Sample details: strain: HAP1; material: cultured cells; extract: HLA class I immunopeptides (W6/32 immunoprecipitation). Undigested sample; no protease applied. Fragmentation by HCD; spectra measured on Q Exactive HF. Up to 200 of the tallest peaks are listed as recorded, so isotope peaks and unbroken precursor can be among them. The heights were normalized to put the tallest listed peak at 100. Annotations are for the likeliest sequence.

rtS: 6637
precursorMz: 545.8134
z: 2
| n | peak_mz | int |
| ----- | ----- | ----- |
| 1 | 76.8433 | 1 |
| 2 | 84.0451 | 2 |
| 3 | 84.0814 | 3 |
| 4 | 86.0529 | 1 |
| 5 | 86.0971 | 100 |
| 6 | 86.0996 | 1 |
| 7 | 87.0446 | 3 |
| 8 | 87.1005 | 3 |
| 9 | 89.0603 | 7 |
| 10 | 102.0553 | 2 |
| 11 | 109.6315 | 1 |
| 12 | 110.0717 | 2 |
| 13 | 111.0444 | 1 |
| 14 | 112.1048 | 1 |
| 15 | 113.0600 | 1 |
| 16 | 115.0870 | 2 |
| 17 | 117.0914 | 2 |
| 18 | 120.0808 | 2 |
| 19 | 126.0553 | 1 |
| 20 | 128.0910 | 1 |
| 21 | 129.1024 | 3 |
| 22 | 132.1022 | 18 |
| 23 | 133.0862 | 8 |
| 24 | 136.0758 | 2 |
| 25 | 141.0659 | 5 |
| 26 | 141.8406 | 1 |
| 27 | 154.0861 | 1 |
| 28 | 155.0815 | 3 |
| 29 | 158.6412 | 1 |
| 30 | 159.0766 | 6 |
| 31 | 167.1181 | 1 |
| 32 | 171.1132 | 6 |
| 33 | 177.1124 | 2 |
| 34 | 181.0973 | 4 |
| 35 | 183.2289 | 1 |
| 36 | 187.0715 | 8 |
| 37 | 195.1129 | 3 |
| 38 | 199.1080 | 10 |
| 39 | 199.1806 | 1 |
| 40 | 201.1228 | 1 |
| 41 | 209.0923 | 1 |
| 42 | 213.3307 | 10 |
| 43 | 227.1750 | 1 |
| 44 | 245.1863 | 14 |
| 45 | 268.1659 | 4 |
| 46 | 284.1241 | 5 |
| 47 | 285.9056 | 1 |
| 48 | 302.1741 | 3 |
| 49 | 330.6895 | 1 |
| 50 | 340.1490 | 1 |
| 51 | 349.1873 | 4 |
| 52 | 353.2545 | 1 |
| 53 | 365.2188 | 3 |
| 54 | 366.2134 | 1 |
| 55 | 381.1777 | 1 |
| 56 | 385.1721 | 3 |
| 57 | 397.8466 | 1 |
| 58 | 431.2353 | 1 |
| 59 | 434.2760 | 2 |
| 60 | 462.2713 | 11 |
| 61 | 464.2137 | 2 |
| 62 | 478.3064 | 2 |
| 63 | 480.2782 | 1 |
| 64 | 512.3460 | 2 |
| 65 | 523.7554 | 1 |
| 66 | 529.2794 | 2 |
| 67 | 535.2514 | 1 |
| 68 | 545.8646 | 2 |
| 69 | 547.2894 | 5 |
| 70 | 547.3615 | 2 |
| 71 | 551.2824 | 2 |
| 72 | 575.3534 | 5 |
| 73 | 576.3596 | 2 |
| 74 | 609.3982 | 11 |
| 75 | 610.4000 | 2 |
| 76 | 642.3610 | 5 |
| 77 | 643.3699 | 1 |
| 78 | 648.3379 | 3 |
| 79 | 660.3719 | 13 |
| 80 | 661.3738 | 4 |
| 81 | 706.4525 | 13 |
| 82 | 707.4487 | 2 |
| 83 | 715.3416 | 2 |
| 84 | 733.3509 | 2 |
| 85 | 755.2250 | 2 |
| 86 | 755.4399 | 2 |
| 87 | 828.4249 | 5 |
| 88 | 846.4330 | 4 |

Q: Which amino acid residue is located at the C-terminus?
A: Residue: leucine or isoleucine (L/I).

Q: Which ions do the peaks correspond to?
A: 132.1022 is y1 +L, 245.1863 is y2 +L, 512.3460 is y5 +PGL, 609.3982 is y6 +P, 706.4525 is y7 +P, 187.0715 is b2 +GE, 284.1241 is b3 +P, 385.1721 is b4 +T, 733.3509 is b8, 846.4330 is b9 +L, 227.1750 is y2-H2O, 464.2137 is b5-H2O, 715.3416 is b8-H2O, 828.4249 is b9-H2O, 159.0766 is a2, 155.0815 is PG internal, 167.1181 is PP-CO internal, 171.1132 is GL internal, 181.0973 is PT-H2O internal, 195.1129 is PP internal, 199.1080 is PT internal, 268.1659 is PGL internal, 349.1873 is PPPG internal, 365.2188 is PPGL internal, 462.2713 is PPPGL internal, 478.3064 is PPGLL internal, 547.2894 is PTPPPG internal, 575.3534 is PPPGLL internal, 84.0451 is Imm-E-H2O, 86.0971 is Imm-L/I, 102.0553 is Imm-E, 87.1005 is Imm-L/I isotope, 576.3596 is PPPGLL internal isotope, 610.4000 is y6 isotope

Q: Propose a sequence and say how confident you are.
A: GEPTPPPGLLL - firm, 99%

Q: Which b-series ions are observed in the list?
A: b2, b3, b4, b8 and b9.

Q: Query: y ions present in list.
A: y1, y2, y5, y6 and y7.

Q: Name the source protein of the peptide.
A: Kinesin-like protein KIFC1 (KIFC1, Q9BW19), residues 323 to 333.

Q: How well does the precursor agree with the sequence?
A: Error in ppm: +4.8 (calculated m/z 545.8108).